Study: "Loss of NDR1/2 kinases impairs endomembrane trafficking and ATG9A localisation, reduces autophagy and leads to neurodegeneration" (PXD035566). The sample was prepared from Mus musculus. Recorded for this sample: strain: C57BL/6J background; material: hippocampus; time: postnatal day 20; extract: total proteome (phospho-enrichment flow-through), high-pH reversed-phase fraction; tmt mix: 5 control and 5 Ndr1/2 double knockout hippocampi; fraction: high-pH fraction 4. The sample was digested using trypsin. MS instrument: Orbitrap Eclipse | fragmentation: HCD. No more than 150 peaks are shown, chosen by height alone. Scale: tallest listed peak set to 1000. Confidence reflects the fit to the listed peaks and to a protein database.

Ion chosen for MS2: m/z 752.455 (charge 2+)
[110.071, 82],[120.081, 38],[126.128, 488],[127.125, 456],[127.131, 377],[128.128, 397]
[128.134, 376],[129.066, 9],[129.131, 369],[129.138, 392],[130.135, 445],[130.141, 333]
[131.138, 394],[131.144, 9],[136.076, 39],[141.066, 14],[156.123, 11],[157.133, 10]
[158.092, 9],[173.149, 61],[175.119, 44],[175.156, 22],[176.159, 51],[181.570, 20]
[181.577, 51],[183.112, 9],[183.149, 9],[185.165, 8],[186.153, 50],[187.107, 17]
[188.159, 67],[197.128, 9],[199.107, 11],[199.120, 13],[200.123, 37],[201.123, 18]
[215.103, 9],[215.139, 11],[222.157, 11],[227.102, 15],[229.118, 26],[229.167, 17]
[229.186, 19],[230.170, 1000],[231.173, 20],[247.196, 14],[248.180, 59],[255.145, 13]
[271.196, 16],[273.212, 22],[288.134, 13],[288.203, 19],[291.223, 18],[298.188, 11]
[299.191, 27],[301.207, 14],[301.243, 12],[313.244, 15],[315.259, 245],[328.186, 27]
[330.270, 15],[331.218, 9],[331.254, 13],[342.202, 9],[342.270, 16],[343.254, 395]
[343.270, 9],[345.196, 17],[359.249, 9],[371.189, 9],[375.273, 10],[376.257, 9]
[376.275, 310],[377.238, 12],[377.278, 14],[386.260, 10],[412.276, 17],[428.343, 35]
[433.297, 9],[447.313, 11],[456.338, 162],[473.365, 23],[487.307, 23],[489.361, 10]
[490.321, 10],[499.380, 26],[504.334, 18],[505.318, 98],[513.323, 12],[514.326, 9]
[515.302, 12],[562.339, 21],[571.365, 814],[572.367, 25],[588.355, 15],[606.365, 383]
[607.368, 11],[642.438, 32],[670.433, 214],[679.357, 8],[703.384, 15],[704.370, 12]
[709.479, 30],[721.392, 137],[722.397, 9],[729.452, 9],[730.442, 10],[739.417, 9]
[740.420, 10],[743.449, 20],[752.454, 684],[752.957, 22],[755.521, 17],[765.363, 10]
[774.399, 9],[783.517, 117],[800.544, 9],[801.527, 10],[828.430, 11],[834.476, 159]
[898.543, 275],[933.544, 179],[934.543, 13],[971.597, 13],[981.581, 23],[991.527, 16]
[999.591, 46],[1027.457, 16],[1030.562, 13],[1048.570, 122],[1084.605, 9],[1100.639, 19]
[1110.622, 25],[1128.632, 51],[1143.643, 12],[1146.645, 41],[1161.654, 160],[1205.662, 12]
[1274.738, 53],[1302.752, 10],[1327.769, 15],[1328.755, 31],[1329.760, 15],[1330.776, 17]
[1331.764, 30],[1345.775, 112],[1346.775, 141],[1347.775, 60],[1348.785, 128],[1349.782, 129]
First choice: (tmt)-LLDVLDTEK(tmt) (high)
PTMs: a TMT 6/10/11-plex tag on the N-terminus and a TMT 6/10/11-plex tag on K9 | Molecular formula: C62[13C]8H120N12[15N]2O21 | Intensity explained: 82% | Bond coverage: 8 of 8 | Protein: Coiled-coil domain-containing protein 91 (Ccdc91, Q9D8L5) | Position in protein: 259-267 | Precursor neutral mass: 1502.895 Da | Residues the ladder does not order: none
Fragment ions:
ion	m/z
reporter	126.128
reporter	127.125
reporter	127.131
reporter	128.128
reporter	128.134
reporter	129.131
reporter	129.138
reporter	130.135
reporter	130.141
reporter	131.138
reporter	131.144
int DV-CO	187.107
int LD-CO	201.123
int DV	215.103
int LD	229.118
cleaved tag	230.170
cleaved tag iso1	231.173
a1	315.259
int LDV	328.186
b1	343.254
y1-NH3	359.249
y1	376.275
y1 iso1	377.278
a2	428.343
b2	456.338
y2-H2O	487.307
y2	505.318
b3	571.365
b3 iso1	572.367
y3-H2O	588.355
y3	606.365
y3 iso1	607.368
a4	642.438
b4	670.433
y4-H2O	703.384
y4-NH3	704.370
y4	721.392
y4 iso1	722.397
parent-H2O^2+	743.449
parent^2+	752.454
parent^2+ iso1	752.957
a5	755.521
b5	783.517
y5	834.476
b6	898.543
y6	933.544
y6 iso1	934.543
a7	971.597
b7-H2O	981.581
b7	999.591
y7-H2O	1030.562
y7	1048.570
a8	1100.639
b8-H2O	1110.622
b8	1128.632
y8-H2O	1143.643
y8	1161.654